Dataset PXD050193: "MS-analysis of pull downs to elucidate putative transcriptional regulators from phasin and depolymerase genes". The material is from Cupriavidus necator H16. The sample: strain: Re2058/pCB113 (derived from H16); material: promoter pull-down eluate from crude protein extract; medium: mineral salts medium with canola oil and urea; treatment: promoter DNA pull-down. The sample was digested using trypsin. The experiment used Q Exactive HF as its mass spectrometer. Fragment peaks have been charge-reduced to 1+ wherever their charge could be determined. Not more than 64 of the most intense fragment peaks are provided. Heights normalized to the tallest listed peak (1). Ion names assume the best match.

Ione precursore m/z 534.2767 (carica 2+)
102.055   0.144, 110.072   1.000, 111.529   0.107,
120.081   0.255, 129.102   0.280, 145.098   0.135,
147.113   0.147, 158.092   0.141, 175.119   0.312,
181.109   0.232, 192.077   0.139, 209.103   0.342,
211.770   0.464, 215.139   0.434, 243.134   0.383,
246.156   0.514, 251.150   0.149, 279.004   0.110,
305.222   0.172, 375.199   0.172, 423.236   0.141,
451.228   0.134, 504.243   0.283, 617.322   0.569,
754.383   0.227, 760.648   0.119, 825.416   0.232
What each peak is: Imm-E at 102.055 | Imm-H at 110.072 | y1-NH3 at 158.092 | y1 at 175.119 | int. AH-CO at 181.109 | int. AH at 209.103 | a2 at 215.139 | b2 at 243.134 | y2 at 246.156 | int. HL at 251.150 | y3 at 375.199 | a4 at 423.236 | b4 at 451.228 | y4 at 504.243 | y5 at 617.322 | y6 at 754.383 | y7 at 825.416
Candidate: LEAHLEEAR 99%
Elemental formula: C45H74N14O16 | Explained intensity: 74% | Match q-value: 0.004 | Protein match: H-NS histone family protein (PHG180, Q7WXF4) | Taxon: Cupriavidus necator | Specificity: one end was not made by the enzyme | Order not fixed by the main ion series: L1-E2